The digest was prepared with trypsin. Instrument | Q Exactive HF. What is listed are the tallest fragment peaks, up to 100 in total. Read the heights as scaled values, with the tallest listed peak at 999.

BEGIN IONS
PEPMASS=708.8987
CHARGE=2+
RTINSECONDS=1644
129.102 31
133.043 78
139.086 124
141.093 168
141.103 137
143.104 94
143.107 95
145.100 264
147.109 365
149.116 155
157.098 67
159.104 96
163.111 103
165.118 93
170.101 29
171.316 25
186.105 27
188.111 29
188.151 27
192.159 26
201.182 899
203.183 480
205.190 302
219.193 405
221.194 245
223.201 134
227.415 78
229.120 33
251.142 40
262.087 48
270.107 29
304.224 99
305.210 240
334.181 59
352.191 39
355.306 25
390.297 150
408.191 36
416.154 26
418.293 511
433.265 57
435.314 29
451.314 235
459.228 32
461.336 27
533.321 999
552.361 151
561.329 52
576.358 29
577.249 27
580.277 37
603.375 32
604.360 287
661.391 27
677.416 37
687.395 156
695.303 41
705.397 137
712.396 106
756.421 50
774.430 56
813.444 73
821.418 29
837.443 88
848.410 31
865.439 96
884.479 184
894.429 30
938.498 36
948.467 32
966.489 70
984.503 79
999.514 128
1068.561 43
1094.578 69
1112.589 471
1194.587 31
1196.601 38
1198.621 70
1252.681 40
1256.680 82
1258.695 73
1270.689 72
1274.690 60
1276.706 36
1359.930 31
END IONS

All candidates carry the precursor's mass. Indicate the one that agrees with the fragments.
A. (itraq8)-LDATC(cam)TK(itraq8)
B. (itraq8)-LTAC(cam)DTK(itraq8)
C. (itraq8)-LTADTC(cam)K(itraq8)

A, i.e. (itraq8)-LDATC(cam)TK(itraq8).

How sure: 0.99
Peaks accounted for: immonium C(cam) (133.043), whole tag (305.210), a1 (390.297), b1 (418.293), y1 (451.314), b2 (533.321), y2 (552.361), a3 (576.358), b3 (604.360), a4 (677.416), b4-H2O (687.395), b4 (705.397), y3 (712.396), y4 (813.444), a5 (837.443), b5 (865.439), y5 (884.479), b6-H2O (948.467), b6 (966.489), y6 (999.514)